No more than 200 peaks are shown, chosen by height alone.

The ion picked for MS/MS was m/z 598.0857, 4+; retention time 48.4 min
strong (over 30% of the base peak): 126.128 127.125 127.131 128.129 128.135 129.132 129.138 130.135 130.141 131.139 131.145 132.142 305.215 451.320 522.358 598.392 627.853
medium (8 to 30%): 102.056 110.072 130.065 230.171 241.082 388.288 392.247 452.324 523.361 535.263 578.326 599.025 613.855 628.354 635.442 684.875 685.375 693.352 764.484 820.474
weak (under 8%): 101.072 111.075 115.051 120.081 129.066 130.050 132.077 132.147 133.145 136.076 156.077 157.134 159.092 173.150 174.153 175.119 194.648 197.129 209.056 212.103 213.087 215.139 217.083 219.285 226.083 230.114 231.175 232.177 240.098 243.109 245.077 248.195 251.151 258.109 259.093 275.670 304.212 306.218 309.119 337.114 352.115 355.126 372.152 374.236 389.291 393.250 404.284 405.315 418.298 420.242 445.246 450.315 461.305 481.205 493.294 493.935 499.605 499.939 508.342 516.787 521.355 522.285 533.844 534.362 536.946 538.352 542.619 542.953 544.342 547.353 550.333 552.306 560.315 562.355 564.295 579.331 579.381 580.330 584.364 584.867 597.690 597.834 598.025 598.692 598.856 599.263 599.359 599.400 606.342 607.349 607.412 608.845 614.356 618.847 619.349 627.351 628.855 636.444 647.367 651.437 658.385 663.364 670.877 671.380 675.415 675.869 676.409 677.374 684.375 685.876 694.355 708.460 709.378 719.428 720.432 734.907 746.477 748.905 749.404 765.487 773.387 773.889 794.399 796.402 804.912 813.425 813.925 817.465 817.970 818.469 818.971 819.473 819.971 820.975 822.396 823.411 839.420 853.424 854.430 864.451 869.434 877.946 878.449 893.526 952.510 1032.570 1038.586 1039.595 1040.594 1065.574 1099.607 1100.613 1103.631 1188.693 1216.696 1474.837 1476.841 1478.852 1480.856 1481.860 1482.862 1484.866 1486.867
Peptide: (+304.21)-SWDEK(+304.21)NQEEIAK(+304.21)
Probability: 99%
Alternative assignments: none
PTMs: a TMTpro tag on the N-terminus, a TMTpro tag on K5 and a TMTpro tag on K12 | Theoretical neutral mass: 2388.3107 Da | Backbone bonds with an ion: 11 of 11 | Precursor neutral mass: 2388.314 Da
Peak identities: 101.072 Q immonium | 102.056 E immonium | 126.128 reporter ion | 127.125 reporter ion | 127.131 reporter ion | 128.129 reporter ion | 128.135 reporter ion | 129.132 reporter ion | 129.138 reporter ion | 130.135 reporter ion | 130.141 reporter ion | 131.139 reporter ion | 131.145 reporter ion | 132.142 reporter ion | 132.147 reporter ion | 133.145 reporter ion | 159.092 W immonium | 217.083 int DE-CO | 230.114 int QE-CO | 240.098 int QE-H2O | 241.082 int EE-H2O | 243.109 int NQ | 245.077 int DE | 258.109 int QE | 259.093 int EE | 305.215 intact tag | 306.218 intact tag isotope | 372.152 int NQE | 374.236 y4-NH3 2+ | 392.247 b1 | 393.250 b1 isotope | 451.320 y1 | 452.324 y1 isotope | 522.358 y2 | 523.361 y2 isotope | 544.342 int EK(+304.21)-H2O | 547.353 int K(+304.21)N | 550.333 a2 | 560.315 b2-H2O | 562.355 int EK(+304.21) | 578.326 b2 | 579.331 b2 isotope | 618.847 b5-H2O 2+ | 619.349 b5-H2O 2+ isotope | 627.853 b5 2+ | 628.354 b5 2+ isotope | 628.855 b5 2+ 2nd isotope | 635.442 y3 | 636.444 y3 isotope | 675.415 int K(+304.21)NQ | 675.869 b6-H2O 2+ | 677.374 int DEK(+304.21) | 684.875 b6 2+ | 685.375 b6 2+ isotope | 685.876 b6 2+ 2nd isotope | 693.352 b3 | 694.355 b3 isotope | 746.477 y4-H2O | 748.905 b7 2+ | 749.404 b7 2+ isotope | 764.484 y4 | 765.487 y4 isotope | 794.399 a4 | 804.912 b8-NH3 2+ | 813.425 b8 2+ | 813.925 b8 2+ isotope | 822.396 b4 | 869.434 b9-NH3 2+ | 877.946 b9 2+ | 878.449 b9 2+ isotope | 893.526 y5

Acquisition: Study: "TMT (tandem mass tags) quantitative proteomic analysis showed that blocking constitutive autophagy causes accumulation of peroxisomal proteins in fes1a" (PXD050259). Source organism: Arabidopsis thaliana. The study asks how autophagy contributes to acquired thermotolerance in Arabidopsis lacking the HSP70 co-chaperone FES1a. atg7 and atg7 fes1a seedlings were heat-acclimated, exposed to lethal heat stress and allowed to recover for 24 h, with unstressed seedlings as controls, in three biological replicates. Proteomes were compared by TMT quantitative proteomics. Experimental condition: material: seedlings; medium: MS solid medium. The digestion used trypsin. Instrument = Q Exactive HF; fragmentation = HCD.